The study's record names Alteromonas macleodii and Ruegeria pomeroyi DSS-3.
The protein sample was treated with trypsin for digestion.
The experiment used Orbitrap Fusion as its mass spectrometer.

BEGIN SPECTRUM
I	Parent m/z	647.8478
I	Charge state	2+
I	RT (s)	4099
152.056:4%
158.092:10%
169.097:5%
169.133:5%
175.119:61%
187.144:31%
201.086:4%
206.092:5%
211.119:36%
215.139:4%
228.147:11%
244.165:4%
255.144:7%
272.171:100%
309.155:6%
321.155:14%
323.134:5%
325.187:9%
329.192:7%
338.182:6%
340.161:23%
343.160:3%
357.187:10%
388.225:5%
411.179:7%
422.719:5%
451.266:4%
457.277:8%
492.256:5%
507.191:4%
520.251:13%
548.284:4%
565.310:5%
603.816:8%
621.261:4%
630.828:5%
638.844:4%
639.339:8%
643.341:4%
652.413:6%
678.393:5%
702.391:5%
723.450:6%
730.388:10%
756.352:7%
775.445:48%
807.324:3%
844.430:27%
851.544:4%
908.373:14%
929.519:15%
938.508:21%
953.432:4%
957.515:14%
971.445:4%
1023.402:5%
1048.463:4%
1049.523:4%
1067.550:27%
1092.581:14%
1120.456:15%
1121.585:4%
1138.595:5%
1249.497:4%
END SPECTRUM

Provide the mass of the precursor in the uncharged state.
Multiplying (m/z − 1.00728) by 2 gives a neutral mass of 1293.681 Da.

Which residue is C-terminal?
Arginine, symbol R.

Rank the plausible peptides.
* AREYPLNLYR 0.99

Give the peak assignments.
175.119 y1, 338.182 y2, 451.266 y3, 565.310 y4, 678.393 y5, 775.445 y6, 388.225 y6++, 938.508 y7, 1067.550 y8, 228.147 b2, 357.187 b3, 520.251 b4, 309.155 b5++, 730.388 b6, 844.430 b7, 422.719 b7++, 957.515 b8, 158.092 y1-NH3, 321.155 y2-NH3, 548.284 y4-NH3, 603.816 y9-NH3++, 211.119 b2-NH3, 340.161 b3-NH3, 329.192 a3, 492.256 a4, 702.391 a6, 929.519 a8, 638.844 parent-H2O++, 639.339 parent-NH3++, 325.187 internal PLN

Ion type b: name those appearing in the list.
b2, b3, b4, b5, b6, b7 and b8.

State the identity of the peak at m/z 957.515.
m/z 957.515 = b8; the first 8 residues (AREYPLNL), charge 1+.